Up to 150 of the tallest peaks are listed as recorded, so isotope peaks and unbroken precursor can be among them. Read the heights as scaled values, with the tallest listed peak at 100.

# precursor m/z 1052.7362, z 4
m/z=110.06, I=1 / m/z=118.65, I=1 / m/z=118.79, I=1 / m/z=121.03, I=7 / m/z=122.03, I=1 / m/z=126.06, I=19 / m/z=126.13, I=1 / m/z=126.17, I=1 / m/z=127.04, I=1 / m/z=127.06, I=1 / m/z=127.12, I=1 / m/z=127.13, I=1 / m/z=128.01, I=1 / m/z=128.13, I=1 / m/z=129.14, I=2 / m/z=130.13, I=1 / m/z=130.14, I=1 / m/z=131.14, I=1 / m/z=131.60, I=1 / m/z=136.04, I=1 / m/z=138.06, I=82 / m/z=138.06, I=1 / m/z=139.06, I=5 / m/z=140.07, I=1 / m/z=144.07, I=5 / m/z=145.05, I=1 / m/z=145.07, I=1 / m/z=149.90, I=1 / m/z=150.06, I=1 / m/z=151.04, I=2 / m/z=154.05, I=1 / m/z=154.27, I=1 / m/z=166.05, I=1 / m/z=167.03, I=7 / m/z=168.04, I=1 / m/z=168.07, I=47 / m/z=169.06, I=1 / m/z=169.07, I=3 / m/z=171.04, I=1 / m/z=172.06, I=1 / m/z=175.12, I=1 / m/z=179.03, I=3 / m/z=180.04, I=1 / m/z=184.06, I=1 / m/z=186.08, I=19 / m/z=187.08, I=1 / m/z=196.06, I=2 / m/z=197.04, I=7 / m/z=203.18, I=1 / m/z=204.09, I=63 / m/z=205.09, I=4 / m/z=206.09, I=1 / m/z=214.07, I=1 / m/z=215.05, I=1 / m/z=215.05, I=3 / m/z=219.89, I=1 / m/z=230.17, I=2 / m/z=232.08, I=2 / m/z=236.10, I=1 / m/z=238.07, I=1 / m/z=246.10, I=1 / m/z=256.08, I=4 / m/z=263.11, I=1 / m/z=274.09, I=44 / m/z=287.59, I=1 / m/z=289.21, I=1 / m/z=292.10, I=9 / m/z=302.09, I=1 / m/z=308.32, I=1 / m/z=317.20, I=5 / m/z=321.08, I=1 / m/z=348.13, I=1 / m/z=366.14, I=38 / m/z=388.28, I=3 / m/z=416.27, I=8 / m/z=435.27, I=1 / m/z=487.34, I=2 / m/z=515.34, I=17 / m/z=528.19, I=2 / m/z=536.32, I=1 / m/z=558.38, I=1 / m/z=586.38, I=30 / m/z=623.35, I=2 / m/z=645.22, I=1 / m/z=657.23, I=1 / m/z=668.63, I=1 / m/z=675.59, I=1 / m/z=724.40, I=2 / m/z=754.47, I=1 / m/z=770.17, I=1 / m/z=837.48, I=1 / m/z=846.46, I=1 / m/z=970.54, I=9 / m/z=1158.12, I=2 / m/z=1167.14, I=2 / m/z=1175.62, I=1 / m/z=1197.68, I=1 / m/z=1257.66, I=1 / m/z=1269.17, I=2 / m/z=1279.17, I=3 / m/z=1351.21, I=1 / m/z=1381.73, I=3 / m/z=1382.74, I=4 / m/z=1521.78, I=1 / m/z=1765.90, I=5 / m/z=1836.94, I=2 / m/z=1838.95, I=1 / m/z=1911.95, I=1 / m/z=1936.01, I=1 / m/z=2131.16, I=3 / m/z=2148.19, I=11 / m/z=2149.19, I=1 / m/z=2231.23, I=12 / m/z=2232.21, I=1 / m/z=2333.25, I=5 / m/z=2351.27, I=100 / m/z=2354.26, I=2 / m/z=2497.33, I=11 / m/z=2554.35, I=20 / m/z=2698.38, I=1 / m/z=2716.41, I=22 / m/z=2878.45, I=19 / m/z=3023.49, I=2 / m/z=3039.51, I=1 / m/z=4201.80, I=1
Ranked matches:
* (+229.16)-SVVAPATDGGLN(+2059.73)LTSTFLR (90%)
Chemical formula: C171[13C]4H288N29[15N]O87
Theoretical neutral mass: 4206.9139 Da
Intensity explained: 82%
Bond coverage: 8 of 18
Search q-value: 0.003
Protein: Prostaglandin-H2 D-isomerase (PTGDS, P41222)
Location: 67-85
Neutral mass: 4206.916 Da
Order not shown by the fragments: P5-D8, G9-L13, S15-L18
Annotated peaks: 126.13 = reporter ion; 127.12 = reporter ion; 127.13 = reporter ion; 128.13 = reporter ion; 129.14 = reporter ion; 130.13 = reporter ion; 130.14 = reporter ion; 131.14 = reporter ion; 138.06 = ox HexNAc fragment; 139.06 = ox HexNAc fragment M+1; 144.07 = ox HexNAc fragment; 145.07 = ox HexNAc fragment M+1; 168.07 = ox HexNAc-2H2O; 169.07 = ox HexNAc-2H2O M+1; 175.12 = y1; 186.08 = ox HexNAc-H2O; 187.08 = ox HexNAc-H2O M+1; 204.09 = ox HexNAc; 205.09 = ox HexNAc M+1; 206.09 = ox HexNAc M+2; 230.17 = cleaved tag; 274.09 = ox NeuAc-H2O; 292.10 = ox NeuAc; 317.20 = b1; 366.14 = ox HexHexNAc; 388.28 = a2; 416.27 = b2; 487.34 = a3; 515.34 = b3; 528.19 = ox Hex2HexNAc; 558.38 = a4; 586.38 = b4; 623.35 = y5; 657.23 = ox HexHexNAcNeuAc; 724.40 = y6; 970.54 = b8; 2148.19 = Y0; 2149.19 = Y0 M+1; 2351.27 = Y1; 2497.33 = Y1+Fuc; 2554.35 = Y2; 2716.41 = Y3; 2878.45 = Y4

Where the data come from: The sample was obtained from Homo sapiens. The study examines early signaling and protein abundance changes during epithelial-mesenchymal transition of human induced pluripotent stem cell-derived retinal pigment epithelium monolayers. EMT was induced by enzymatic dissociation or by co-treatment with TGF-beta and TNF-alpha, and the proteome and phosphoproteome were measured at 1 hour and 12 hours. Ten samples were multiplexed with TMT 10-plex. The sample: strain: hiPSC-derived retinal pigment epithelium (from IMR-90 fibroblast iPSCs); material: cells. The peptides result from digestion with trypsin. MS instrument: Q Exactive. The software merged each recognised isotope cluster into one peak at charge 1.